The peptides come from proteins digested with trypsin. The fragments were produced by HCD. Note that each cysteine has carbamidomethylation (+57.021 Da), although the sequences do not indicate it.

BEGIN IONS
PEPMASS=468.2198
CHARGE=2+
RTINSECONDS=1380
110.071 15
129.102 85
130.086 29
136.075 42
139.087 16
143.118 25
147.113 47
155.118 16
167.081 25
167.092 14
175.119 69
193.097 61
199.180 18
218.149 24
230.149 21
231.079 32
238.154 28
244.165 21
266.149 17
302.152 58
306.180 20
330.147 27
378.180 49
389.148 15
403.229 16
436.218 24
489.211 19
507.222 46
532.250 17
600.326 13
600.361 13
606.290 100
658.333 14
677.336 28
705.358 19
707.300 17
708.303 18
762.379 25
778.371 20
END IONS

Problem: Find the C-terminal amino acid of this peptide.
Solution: K = lysine.

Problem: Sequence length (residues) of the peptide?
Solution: Number of residues: 8.

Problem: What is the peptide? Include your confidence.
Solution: [Acetyl]-MGVVECAK
Conf.: confident

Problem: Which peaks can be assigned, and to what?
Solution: 129.102: y1-H2O, 130.086: y1-NH3, 147.113: y1, 218.149: y2, 231.079: b2, 302.152: a3, 330.147: b3, 378.180: y3, 389.148: VEC internal, 489.211: y4-H2O, 507.222: y4, 606.290: y5, 705.358: y6, 762.379: y7